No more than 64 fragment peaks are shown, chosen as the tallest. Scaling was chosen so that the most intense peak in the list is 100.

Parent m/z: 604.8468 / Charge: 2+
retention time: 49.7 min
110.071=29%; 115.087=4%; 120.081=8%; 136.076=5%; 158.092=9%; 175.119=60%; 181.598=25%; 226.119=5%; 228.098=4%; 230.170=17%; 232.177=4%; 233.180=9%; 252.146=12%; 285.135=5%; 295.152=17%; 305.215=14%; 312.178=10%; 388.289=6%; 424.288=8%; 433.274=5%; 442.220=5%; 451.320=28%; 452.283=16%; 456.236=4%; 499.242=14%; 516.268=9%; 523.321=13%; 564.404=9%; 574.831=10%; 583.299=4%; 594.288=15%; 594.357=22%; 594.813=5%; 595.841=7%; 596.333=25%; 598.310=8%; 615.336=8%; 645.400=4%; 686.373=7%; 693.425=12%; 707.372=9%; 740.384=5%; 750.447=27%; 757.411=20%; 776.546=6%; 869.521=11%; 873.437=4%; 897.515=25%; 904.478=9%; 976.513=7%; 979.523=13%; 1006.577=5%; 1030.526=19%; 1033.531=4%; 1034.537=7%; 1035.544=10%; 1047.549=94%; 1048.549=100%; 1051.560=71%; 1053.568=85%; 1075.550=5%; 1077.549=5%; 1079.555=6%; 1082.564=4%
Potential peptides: {"(tmtpro)-FAAVGFHR": "99%"}
Molecular formula: C51[13C]7H86N14[15N]2O12; Monoisotopic mass: 1207.6787 Da; Intensity explained: 38%; Neutral mass: 1207.679 Da; Order not shown by the fragments: none
Interpreted peaks:
110.071=29% (H immonium); 115.087=4% (unknown); 120.081=8% (F immonium); 136.076=5% (unknown); 158.092=9% (y1-NH3); 175.119=60% (y1); 181.598=25% (unknown); 226.119=5% (unknown); 228.098=4% (unknown); 230.170=17% (unknown); 232.177=4% (unknown); 233.180=9% (unknown); 252.146=12% (unknown); 285.135=5% (unknown); 295.152=17% (y2-NH3); 305.215=14% (whole tag); 312.178=10% (y2); 388.289=6% (unknown); 424.288=8% (a1); 433.274=5% (unknown); 442.220=5% (y3-NH3); 451.320=28% (unknown); 452.283=16% (b1); 456.236=4% (unknown); 499.242=14% (y4-NH3); 516.268=9% (y4); 523.321=13% (b2); 564.404=9% (unknown); 574.831=10% (unknown); 583.299=4% (unknown); 594.288=15% (unknown); 594.357=22% (b3); 594.813=5% (unknown); 595.841=7% (prec-H2O(2+)); 596.333=25% (prec-NH3(2+)); 598.310=8% (y5-NH3); 615.336=8% (y5); 645.400=4% (unknown); 686.373=7% (y6); 693.425=12% (b4); 707.372=9% (unknown); 740.384=5% (y7-NH3); 750.447=27% (b5); 757.411=20% (y7); 776.546=6% (unknown); 869.521=11% (a6); 873.437=4% (unknown); 897.515=25% (b6); 904.478=9% (unknown); 976.513=7% (unknown); 979.523=13% (unknown); 1006.577=5% (unknown); 1030.526=19% (unknown); 1033.531=4% (unknown); 1034.537=7% (unknown); 1035.544=10% (unknown); 1047.549=94% (unknown); 1048.549=100% (unknown); 1051.560=71% (unknown); 1053.568=85% (unknown); 1075.550=5% (unknown); 1077.549=5% (unknown); 1079.555=6% (unknown); 1082.564=4% (unknown)

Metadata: The sample was obtained from Mus musculus. Sample details: material: liver; mixed channels: liver from 8 mouse strains (129S1/SvImJ, A/J, C57BL/6J, CAST/EiJ, NOD/ShiLtJ, NZO/HlLtJ, PWK/PhJ, WSB/EiJ). The sample was digested using trypsin. The spectra come from Orbitrap Eclipse, and fragmentation was by HCD.